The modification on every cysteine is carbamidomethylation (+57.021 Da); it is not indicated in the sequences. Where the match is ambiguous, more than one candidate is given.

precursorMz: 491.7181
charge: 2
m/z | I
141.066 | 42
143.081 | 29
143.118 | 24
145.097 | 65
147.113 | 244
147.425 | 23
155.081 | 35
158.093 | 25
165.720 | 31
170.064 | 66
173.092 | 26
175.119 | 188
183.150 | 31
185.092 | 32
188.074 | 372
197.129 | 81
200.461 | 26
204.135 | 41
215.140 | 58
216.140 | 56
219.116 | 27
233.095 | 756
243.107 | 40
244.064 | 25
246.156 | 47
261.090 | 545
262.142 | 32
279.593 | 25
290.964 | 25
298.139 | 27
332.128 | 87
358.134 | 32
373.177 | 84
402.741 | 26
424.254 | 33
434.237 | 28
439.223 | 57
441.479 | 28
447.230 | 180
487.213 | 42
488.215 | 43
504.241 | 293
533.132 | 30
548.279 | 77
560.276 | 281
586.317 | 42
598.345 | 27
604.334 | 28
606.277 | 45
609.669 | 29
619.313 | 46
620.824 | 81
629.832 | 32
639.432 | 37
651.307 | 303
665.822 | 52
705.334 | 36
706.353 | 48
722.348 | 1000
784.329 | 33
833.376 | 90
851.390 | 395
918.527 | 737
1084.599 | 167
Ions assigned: {"y_1": 147.113, "y_2": 262.142, "y_4": 504.241, "y_5": 651.307, "y_6": 722.348, "y_7": 851.390, "b_2": 261.090, "b_3": 332.128, "y_4-NH3": 487.213, "y_7-H2O": 833.376, "a_2": 233.095, "internal-NQ": 243.107, "internal-NQD": 358.134}
Possible identities:
  MEAFNQDK, 99%
Mods: none
Formula: C41H63N11O15S
Calculated mass: 981.4226 Da
Precursor mass error: -1.0 ppm
Share of listed intensity explained: 51%
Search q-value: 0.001
Protein match: Mediator of RNA polymerase II transcription subunit 12 (dpy-22, Q20497)
Position in protein: 1714-1721
Measured neutral mass: 981.422 Da

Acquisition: This one is from Caenorhabditis elegans. Experimental condition: material: whole worm lysate, RNA bait pulldown; time: gravid adult; medium: NGM plates with E. coli HB101. The enzyme used for digestion was trypsin. The instrument was Q Exactive. Fragments with a clear isotope pattern were recalculated as singly charged ions.